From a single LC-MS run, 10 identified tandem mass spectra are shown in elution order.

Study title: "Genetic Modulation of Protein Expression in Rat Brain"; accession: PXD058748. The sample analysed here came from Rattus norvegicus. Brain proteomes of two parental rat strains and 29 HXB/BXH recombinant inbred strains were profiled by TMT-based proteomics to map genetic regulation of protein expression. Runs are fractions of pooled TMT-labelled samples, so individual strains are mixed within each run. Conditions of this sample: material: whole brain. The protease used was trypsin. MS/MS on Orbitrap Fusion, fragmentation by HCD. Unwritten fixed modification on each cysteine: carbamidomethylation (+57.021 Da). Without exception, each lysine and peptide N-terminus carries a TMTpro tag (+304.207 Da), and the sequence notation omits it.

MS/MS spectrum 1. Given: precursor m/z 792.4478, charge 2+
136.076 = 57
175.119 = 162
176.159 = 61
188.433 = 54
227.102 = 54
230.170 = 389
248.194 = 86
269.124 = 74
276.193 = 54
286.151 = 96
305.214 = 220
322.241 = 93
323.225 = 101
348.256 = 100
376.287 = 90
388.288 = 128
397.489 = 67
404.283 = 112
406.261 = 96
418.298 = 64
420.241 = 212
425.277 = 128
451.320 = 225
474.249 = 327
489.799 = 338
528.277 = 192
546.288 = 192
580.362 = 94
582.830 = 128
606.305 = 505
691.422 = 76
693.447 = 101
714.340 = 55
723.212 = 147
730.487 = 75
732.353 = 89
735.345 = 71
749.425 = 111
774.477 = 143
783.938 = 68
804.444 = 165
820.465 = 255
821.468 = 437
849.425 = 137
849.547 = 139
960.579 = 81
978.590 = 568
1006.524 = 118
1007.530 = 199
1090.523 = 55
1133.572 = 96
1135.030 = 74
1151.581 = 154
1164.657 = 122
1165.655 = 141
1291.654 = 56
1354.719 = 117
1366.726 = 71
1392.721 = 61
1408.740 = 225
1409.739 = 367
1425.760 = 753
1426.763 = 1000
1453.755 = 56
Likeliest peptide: DADERIEK (95%)
Modifications: only the fixed ones | Molecular formula: C55[13C]14H116N14[15N]4O23 | Monoisotopic mass: 1582.8812 Da | Error: -0.1 ppm | Share of listed intensity explained: 32% | Measured neutral mass: 1582.881 Da
Interpreted peaks: 305.214 -> cleaved tag, 420.241 -> b1, 425.277 -> y4++, 451.320 -> y1, 489.799 -> y5++, 528.277 -> internal ERIE, 580.362 -> y2, 582.830 -> y7++, 606.305 -> b3, 693.447 -> y3, 735.345 -> b4, 783.938 -> precursor-NH3++, 849.547 -> y4, 960.579 -> y5-H2O, 978.590 -> y5, 1133.572 -> b7, 1164.657 -> y7, 1165.655 -> y7 isotope

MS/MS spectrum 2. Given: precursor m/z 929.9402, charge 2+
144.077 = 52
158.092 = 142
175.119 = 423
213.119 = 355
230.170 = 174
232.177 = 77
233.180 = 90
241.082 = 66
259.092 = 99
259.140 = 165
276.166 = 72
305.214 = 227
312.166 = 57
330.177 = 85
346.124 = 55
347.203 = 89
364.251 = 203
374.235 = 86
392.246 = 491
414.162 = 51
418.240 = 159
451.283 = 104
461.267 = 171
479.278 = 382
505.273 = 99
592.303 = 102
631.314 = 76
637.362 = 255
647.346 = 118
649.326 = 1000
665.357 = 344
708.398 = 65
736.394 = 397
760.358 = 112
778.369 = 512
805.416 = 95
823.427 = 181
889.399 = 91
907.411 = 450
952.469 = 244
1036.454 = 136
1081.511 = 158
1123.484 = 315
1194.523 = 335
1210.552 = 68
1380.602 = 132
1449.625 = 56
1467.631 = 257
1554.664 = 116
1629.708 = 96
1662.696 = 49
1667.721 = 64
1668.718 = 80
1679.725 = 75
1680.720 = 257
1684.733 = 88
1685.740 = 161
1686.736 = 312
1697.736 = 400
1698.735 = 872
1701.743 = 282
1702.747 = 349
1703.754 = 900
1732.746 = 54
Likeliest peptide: SSWASEEEGSSAATR (99%)
Modifications: only the fixed ones | Molecular formula: C70[13C]7H120N20[15N]2O31 | Monoisotopic mass: 1857.8665 Da | Error: -0.4 ppm | Share of listed intensity explained: 63% | Measured neutral mass: 1857.866 Da
Interpreted peaks: 158.092 -> y1-NH3, 175.119 -> y1, 241.082 -> internal EE-H2O, 259.092 -> internal EE, 259.140 -> y2-NH3, 276.166 -> y2, 305.214 -> cleaved tag, 330.177 -> y3-NH3, 346.124 -> internal SEE, 347.203 -> y3, 364.251 -> a1, 392.246 -> b1, 418.240 -> y4, 451.283 -> a2, 461.267 -> b2-H2O, 479.278 -> b2, 505.273 -> y5, 592.303 -> y6, 631.314 -> y7-H2O, 637.362 -> a3, 647.346 -> b3-H2O, 649.326 -> y7, 665.357 -> b3, 708.398 -> a4, 736.394 -> b4, 760.358 -> y8-H2O, 778.369 -> y8, 805.416 -> b5-H2O, 823.427 -> b5, 889.399 -> y9-H2O, 907.411 -> y9, 952.469 -> b6, 1036.454 -> y10, 1081.511 -> b7, 1123.484 -> y11, 1194.523 -> y12, 1210.552 -> b8, 1380.602 -> y13, 1449.625 -> y14-H2O, 1467.631 -> y14

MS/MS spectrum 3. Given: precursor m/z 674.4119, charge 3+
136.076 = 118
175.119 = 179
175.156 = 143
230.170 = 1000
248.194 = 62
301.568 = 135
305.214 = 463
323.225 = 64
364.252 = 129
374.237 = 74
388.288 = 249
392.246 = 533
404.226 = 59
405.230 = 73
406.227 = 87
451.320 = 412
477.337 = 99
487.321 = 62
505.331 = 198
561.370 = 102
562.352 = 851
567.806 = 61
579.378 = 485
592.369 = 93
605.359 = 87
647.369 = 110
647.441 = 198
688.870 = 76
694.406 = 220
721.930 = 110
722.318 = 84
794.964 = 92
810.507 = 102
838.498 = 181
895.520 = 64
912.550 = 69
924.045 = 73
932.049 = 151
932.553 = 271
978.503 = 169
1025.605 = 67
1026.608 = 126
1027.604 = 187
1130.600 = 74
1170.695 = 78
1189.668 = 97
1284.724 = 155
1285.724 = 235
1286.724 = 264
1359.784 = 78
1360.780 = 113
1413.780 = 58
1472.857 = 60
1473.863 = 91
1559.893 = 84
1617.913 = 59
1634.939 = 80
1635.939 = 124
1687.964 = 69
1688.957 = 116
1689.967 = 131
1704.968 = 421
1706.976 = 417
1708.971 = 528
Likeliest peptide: SLGLYGKDQK (99%)
Modifications: only the fixed ones | Molecular formula: C73[13C]21H156N16[15N]6O25 | Monoisotopic mass: 2020.2139 Da | Error: +0.0 ppm | Share of listed intensity explained: 37% | Measured neutral mass: 2020.214 Da
Interpreted peaks: 136.076 -> Y immonium, 305.214 -> cleaved tag, 364.252 -> a1, 392.246 -> b1, 451.320 -> y1, 477.337 -> a2, 487.321 -> b2-H2O, 505.331 -> b2, 561.370 -> y2-H2O, 562.352 -> b3, 579.378 -> y2, 592.369 -> y5++, 605.359 -> internal GKD, 694.406 -> y3, 721.930 -> b8++, 810.507 -> a5, 838.498 -> b5, 895.520 -> b6

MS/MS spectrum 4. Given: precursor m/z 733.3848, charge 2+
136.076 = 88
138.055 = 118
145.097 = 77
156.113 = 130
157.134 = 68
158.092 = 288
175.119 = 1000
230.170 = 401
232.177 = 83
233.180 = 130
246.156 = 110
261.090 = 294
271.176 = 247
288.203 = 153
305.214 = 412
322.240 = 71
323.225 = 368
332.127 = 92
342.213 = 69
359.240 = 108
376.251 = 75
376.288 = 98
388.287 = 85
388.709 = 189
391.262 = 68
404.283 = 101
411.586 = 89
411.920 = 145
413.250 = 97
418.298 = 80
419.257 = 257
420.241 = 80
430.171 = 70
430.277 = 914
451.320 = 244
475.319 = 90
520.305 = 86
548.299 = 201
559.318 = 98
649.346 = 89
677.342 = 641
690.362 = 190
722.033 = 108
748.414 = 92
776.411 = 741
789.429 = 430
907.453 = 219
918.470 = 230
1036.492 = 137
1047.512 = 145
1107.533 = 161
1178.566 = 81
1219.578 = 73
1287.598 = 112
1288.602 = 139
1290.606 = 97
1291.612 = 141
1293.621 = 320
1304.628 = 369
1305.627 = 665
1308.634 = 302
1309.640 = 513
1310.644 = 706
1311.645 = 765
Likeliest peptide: NEEVMEAALR (99%)
Modifications: only the fixed ones | Molecular formula: C55[13C]7H105N15[15N]2O21S | Monoisotopic mass: 1464.7567 Da | Error: -1.1 ppm | Share of listed intensity explained: 51% | Measured neutral mass: 1464.755 Da
Interpreted peaks: 158.092 -> y1-NH3, 175.119 -> y1, 261.090 -> internal ME, 271.176 -> y2-NH3, 288.203 -> y2, 305.214 -> cleaved tag, 332.127 -> internal MEA, 342.213 -> y3-NH3, 359.240 -> y3, 391.262 -> a1, 413.250 -> y4-NH3, 419.257 -> b1, 430.277 -> y4, 520.305 -> a2, 548.299 -> b2, 559.318 -> y5, 649.346 -> a3, 677.342 -> b3, 690.362 -> y6, 748.414 -> a4, 776.411 -> b4, 789.429 -> y7, 907.453 -> b5, 918.470 -> y8, 1036.492 -> b6, 1047.512 -> y9, 1107.533 -> b7, 1178.566 -> b8

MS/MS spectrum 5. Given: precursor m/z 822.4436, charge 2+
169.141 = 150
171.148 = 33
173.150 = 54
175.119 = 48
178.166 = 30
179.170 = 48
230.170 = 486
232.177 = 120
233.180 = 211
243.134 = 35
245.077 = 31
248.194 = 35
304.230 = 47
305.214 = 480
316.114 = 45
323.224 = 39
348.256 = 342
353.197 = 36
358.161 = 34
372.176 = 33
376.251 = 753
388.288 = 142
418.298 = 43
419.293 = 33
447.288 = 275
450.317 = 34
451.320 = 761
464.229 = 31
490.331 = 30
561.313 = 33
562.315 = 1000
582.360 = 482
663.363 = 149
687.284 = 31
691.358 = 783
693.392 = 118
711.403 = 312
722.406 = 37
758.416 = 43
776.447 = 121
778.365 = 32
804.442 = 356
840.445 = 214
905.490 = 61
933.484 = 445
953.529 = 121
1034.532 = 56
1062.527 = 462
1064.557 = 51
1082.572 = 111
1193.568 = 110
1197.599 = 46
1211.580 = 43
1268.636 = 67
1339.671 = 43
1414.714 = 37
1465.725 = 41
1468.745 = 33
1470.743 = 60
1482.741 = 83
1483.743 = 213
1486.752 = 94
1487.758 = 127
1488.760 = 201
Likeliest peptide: AADELEEMK (99%)
Modifications: only the fixed ones | Molecular formula: C58[13C]14H120N12[15N]4O24S | Monoisotopic mass: 1642.8733 Da | Error: -0.4 ppm | Share of listed intensity explained: 74% | Measured neutral mass: 1642.873 Da
Interpreted peaks: 243.134 -> internal EL, 245.077 -> internal DE, 305.214 -> cleaved tag, 316.114 -> internal ADE, 348.256 -> a1, 358.161 -> internal DEL, 372.176 -> internal ELE, 376.251 -> b1, 419.293 -> a2, 447.288 -> b2, 451.320 -> y1, 562.315 -> b3, 582.360 -> y2, 663.363 -> a4, 691.358 -> b4, 693.392 -> y3-H2O, 711.403 -> y3, 776.447 -> a5, 804.442 -> b5, 840.445 -> y4, 905.490 -> a6, 933.484 -> b6, 953.529 -> y5, 1034.532 -> a7, 1062.527 -> b7, 1064.557 -> y6-H2O, 1082.572 -> y6, 1193.568 -> b8, 1197.599 -> y7, 1268.636 -> y8

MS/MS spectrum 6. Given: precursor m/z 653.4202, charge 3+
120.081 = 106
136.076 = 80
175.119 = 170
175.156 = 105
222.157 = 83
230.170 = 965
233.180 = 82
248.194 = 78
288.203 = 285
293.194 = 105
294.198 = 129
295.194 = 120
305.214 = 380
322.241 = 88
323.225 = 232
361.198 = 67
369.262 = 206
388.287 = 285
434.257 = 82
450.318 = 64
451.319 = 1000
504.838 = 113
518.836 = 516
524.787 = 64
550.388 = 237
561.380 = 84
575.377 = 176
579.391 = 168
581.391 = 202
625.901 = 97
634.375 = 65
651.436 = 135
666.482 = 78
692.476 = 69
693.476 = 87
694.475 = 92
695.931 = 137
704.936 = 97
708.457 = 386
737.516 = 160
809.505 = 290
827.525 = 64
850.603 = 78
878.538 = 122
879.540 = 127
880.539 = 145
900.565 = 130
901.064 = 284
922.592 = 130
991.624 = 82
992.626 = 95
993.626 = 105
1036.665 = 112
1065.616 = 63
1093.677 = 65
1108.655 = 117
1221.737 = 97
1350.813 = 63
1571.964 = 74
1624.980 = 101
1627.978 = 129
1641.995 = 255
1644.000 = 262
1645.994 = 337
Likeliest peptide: KLGELTGTVK (99%)
Modifications: only the fixed ones | Molecular formula: C70[13C]21H159N15[15N]6O24 | Monoisotopic mass: 1957.2393 Da | Error: -0.3 ppm | Share of listed intensity explained: 40% | Measured neutral mass: 1957.239 Da
Interpreted peaks: 305.214 -> cleaved tag, 369.262 -> b1++, 451.319 -> y1, 518.836 -> b4++, 550.388 -> y2, 575.377 -> b5++, 625.901 -> b6++, 651.436 -> y3, 695.931 -> b8-H2O++, 704.936 -> b8++, 708.457 -> y4, 737.516 -> b1, 809.505 -> y5, 850.603 -> b2, 922.592 -> y6, 1036.665 -> b4, 1108.655 -> y8, 1221.737 -> y9

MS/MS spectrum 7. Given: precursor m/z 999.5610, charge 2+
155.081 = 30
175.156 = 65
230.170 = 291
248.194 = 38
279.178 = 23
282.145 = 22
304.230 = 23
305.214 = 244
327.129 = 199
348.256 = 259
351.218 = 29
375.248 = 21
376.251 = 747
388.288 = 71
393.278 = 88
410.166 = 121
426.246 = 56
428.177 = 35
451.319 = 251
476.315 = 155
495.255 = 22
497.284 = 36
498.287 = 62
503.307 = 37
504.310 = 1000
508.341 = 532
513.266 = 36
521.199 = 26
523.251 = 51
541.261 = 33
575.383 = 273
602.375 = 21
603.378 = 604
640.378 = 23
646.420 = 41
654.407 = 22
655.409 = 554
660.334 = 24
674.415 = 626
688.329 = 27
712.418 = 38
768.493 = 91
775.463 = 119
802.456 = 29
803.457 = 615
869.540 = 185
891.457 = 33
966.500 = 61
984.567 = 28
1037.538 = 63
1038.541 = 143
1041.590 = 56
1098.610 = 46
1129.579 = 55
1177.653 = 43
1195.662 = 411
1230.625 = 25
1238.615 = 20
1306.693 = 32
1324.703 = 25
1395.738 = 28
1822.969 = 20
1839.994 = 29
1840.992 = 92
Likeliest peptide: AEVAQPGGDTIFGK (98%)
Modifications: only the fixed ones | Molecular formula: C77[13C]14H146N18[15N]4O27 | Monoisotopic mass: 1997.1079 Da | Error: -0.2 ppm | Share of listed intensity explained: 50% | Measured neutral mass: 1997.107 Da
Interpreted peaks: 155.081 -> internal PG, 305.214 -> cleaved tag, 327.129 -> internal PGGD, 348.256 -> a1, 376.251 -> b1, 428.177 -> internal PGGDT, 451.319 -> y1, 508.341 -> y2, 541.261 -> internal PGGDTI, 655.409 -> y3, 768.493 -> y4, 775.463 -> a5, 803.457 -> b5, 869.540 -> y5, 984.567 -> y6, 1041.590 -> y7, 1098.610 -> y8, 1129.579 -> b9, 1177.653 -> y9-H2O, 1195.662 -> y9, 1230.625 -> b10, 1306.693 -> y10-NH3

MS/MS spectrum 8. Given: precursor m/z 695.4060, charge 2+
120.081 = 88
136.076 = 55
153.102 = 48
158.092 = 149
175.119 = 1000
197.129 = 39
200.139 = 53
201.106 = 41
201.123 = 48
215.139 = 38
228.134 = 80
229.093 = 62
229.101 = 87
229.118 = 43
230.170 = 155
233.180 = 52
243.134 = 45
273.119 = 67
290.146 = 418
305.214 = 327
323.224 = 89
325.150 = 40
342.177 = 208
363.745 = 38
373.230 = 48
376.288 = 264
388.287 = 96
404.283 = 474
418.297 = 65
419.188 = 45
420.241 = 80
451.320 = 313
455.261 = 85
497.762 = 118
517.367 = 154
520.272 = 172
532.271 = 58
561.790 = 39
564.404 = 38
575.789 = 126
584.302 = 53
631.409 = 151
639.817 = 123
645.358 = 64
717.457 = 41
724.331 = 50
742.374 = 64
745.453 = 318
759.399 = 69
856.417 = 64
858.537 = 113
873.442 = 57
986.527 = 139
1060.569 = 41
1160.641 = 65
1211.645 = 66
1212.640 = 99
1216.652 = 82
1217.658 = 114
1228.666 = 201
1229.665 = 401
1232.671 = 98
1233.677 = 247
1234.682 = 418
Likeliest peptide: VINNILEDR (99%)
Modifications: only the fixed ones | Molecular formula: C54[13C]7H105N15[15N]2O19 | Monoisotopic mass: 1388.7948 Da | Error: +1.9 ppm | Share of listed intensity explained: 54% | Measured neutral mass: 1388.797 Da
Interpreted peaks: 158.092 -> y1-NH3, 175.119 -> y1, 200.139 -> internal IN-CO, 215.139 -> internal LE-CO, 228.134 -> internal IN, 229.093 -> internal NN, 243.134 -> internal LE, 273.119 -> y2-NH3, 290.146 -> y2, 305.214 -> cleaved tag, 342.177 -> internal INN, 376.288 -> a1, 404.283 -> b1, 419.188 -> y3, 455.261 -> internal INNI, 517.367 -> b2, 532.271 -> y4, 631.409 -> b3, 645.358 -> y5, 717.457 -> a4, 742.374 -> y6-NH3, 745.453 -> b4, 759.399 -> y6, 856.417 -> y7-NH3, 858.537 -> b5, 873.442 -> y7, 986.527 -> y8

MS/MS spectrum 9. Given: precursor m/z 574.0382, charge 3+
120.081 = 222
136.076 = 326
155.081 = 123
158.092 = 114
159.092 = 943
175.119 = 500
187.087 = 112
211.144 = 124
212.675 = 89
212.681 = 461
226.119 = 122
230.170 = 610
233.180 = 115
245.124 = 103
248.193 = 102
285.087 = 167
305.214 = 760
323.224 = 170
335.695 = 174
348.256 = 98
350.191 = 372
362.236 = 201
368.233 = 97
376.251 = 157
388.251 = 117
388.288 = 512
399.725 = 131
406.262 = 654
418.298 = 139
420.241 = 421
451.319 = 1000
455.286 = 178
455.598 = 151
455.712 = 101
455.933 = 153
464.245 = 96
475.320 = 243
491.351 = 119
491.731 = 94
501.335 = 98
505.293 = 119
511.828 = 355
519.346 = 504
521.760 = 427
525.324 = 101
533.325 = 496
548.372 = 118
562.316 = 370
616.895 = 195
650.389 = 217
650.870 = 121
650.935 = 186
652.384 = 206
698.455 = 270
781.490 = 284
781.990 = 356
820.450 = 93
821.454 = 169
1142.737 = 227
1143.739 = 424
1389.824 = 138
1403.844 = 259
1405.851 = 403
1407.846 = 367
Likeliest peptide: DGKLPLLLSR (90%)
Modifications: only the fixed ones | Molecular formula: C66[13C]14H140N16[15N]4O20 | Monoisotopic mass: 1719.0904 Da | Error: +1.4 ppm | Share of listed intensity explained: 18% | Measured neutral mass: 1719.093 Da
Interpreted peaks: 158.092 -> y1-NH3, 175.119 -> y1, 245.124 -> y2-NH3, 305.214 -> cleaved tag, 420.241 -> b1, 455.286 -> b3++, 511.828 -> b4++, 616.895 -> b6++, 650.935 -> y9++, 698.455 -> y6

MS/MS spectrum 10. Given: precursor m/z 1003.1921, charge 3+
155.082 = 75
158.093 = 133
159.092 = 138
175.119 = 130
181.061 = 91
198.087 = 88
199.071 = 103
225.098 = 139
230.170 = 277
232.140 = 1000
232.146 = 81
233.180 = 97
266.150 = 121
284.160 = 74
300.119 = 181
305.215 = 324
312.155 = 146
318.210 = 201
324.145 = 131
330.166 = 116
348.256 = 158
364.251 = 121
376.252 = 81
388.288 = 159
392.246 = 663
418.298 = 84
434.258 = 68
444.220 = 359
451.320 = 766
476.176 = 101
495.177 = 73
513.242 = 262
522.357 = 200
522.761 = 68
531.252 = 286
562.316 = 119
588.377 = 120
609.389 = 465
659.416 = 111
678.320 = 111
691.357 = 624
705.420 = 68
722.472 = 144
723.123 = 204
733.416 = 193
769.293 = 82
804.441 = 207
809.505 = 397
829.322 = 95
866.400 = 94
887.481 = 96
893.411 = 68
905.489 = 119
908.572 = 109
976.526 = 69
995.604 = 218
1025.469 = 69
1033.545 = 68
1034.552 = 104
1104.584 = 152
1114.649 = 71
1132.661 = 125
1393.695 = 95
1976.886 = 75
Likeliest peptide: SPSDITAGAGLDDGQWHSVSLSAK (99%)
Modifications: only the fixed ones | Molecular formula: C118[13C]14H209N31[15N]4O44 | Monoisotopic mass: 3006.5544 Da | Error: +0.0 ppm | Share of listed intensity explained: 50% | Measured neutral mass: 3006.554 Da
Interpreted peaks: 159.092 -> W immonium, 225.098 -> internal HS, 300.119 -> internal PSD, 305.215 -> cleaved tag, 312.155 -> internal DIT-H2O, 324.145 -> internal WH, 330.166 -> internal DIT, 364.251 -> a1, 392.246 -> b1, 451.320 -> y1, 522.357 -> y2, 609.389 -> y3, 691.357 -> b4, 722.472 -> y4, 804.441 -> b5, 809.505 -> y5, 887.481 -> b6-H2O, 905.489 -> b6, 908.572 -> y6, 976.526 -> b7, 995.604 -> y7, 1033.545 -> b8, 1104.584 -> b9, 1114.649 -> y8-H2O, 1132.661 -> y8